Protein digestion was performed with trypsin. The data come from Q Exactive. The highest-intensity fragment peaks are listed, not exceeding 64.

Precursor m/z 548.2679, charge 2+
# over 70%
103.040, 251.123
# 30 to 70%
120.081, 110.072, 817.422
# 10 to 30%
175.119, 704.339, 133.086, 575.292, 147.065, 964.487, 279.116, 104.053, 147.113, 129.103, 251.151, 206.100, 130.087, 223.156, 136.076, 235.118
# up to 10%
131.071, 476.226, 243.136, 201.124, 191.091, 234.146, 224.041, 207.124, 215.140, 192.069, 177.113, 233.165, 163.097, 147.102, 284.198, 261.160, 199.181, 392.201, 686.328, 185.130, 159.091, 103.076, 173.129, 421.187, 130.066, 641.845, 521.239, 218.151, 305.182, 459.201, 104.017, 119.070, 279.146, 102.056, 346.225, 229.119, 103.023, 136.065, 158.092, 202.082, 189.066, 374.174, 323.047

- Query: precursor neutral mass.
  From (m/z − 1.00728) × 2 we get 1094.521 Da.

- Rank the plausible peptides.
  {"MFLEVWDR": 0.99}

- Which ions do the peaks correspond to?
  251.12 -> a2; 120.08 -> immonium F; 817.42 -> y6; 175.12 -> y1; 704.34 -> y5; 575.29 -> y4; 964.49 -> y7; 279.12 -> b2; 104.05 -> immonium M; 476.23 -> y3; 243.14 -> internal-LE; 201.12 -> internal-EV-CO; 215.14 -> internal-LE-CO; 233.17 -> internal-FL-CO; 261.16 -> internal-FL; 392.20 -> b3; 686.33 -> y5-H2O; 159.09 -> immonium W; 521.24 -> b4; 459.20 -> y3-NH3; 279.15 -> y4-H2O(2+); 102.06 -> immonium E; 229.12 -> internal-EV; 158.09 -> y1-NH3

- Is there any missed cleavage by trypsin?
  No site was missed.